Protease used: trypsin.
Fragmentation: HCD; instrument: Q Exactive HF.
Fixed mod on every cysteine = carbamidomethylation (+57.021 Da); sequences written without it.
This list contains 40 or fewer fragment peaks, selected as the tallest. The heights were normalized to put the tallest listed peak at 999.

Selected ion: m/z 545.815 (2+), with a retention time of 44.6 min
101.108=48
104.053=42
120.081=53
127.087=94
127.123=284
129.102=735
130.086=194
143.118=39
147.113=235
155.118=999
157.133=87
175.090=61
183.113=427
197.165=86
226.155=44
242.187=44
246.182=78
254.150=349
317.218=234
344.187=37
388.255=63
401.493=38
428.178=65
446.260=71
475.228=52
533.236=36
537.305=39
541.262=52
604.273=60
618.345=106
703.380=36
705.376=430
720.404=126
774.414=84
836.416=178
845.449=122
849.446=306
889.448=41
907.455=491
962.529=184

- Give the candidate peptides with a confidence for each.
  KLEGGFAAAVK
ID confidence: almost certain, 99%
Competing matches: n/a

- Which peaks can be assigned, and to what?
  a(1) 101.108
imm(F) 120.081
y(1)-H2O 129.102
y(1)-NH3 130.086
y(1) 147.113
b(2) 242.187
y(2) 246.182
y(3) 317.218
y(4) 388.255
precursor-NH3^2 537.305
b(7) 703.380
y(8) 720.404
b(8) 774.414
b(9) 845.449
y(9) 849.446
y(10) 962.529

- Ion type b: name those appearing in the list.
  b2, b7, b8 and b9.

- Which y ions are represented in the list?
  y1, y2, y3, y4, y8, y9 and y10.